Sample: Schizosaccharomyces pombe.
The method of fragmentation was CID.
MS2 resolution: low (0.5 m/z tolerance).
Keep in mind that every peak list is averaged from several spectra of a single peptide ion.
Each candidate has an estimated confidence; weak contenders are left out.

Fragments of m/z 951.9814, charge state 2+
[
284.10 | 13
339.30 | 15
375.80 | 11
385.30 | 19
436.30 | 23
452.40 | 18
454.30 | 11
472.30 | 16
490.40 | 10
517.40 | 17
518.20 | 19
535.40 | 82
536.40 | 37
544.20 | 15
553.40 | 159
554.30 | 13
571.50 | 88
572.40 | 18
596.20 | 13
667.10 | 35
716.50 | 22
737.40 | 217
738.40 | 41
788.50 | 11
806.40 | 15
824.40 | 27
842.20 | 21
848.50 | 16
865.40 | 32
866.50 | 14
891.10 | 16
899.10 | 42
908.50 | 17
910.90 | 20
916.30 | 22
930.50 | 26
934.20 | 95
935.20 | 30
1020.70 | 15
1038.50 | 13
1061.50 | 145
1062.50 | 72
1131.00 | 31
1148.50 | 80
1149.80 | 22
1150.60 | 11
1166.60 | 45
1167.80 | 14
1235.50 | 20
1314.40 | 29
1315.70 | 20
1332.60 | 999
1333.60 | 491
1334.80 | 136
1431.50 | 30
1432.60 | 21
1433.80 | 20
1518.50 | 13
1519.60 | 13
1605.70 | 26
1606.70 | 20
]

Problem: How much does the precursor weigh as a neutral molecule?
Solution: M = (m/z − 1.00728) × 2 = 1901.948 Da.

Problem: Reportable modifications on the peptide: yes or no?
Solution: Negative.

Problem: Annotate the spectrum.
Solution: 553.40 (b6-H2O), 554.30 (b6-H2O iso1), 571.50 (b6), 572.40 (b6 iso1), 716.50 (y13++), 737.40 (y6 or b8-H2O), 824.40 (b9-H2O), 865.40 (y7), 866.50 (y7 iso1), 1038.50 (b11), 1061.50 (y9), 1062.50 (y9 iso1), 1166.60 (b12), 1235.50 (y11), 1332.60 (y12), 1333.60 (y12 iso1), 1605.70 (y15), 1606.70 (y15 iso1)

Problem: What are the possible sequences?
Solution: TPVSSVPSSPVQPTSYNR, probability 99%

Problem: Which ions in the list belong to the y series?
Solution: y7, y9, y11, y12, y13 and y15.

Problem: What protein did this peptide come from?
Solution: Protein kinase kin1 (kin1, P22987), residues 528 to 545.

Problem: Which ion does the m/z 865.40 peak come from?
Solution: Ion y7 is the peak at m/z 865.40: the last 7 residues (QPTSYNR), charge 1+.

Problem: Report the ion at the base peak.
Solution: mz=1332.60; ion=y12; description=the last 12 residues (PSSPVQPTSYNR), charge 1+